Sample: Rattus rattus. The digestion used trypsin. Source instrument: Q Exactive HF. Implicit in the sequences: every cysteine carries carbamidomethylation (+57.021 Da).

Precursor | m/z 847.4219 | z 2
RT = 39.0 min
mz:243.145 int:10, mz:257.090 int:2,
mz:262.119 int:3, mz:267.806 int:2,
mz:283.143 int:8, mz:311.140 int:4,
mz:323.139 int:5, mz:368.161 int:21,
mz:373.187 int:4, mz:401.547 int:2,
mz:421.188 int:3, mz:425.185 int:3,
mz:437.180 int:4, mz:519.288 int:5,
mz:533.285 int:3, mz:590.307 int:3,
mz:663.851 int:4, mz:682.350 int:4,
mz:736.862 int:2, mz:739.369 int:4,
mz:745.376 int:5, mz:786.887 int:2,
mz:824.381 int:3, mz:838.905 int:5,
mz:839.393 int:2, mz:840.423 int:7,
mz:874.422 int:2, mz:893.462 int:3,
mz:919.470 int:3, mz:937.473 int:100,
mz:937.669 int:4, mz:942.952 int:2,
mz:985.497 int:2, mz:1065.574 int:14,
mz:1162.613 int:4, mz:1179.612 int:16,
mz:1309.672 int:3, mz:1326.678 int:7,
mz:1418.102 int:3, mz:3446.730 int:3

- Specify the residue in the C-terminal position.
  Residue: arginine (R).

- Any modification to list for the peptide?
  None.

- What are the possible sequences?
  GFYFNKPTGYGSSIR (99%)

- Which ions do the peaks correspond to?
  internal-NK 243.145
internal-FN 262.119
internal-FY-CO 283.143
internal-FY 311.140
b3 368.161
internal-YFN 425.185
y5 519.288
y10++ 533.285
y11++ 590.307
y12++ 663.851
y6 682.350
y13-NH3++ 736.862
y7 739.369
y13++ 745.376
prec-NH3++ 838.905
y8 840.423
y9-H2O 919.470
y9 937.473
y10 1065.574
y11 1179.612
y12 1326.678

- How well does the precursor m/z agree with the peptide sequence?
  The calculated m/z equals 847.4203; accordingly, the error equals +1.9 ppm.

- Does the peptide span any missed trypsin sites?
  No.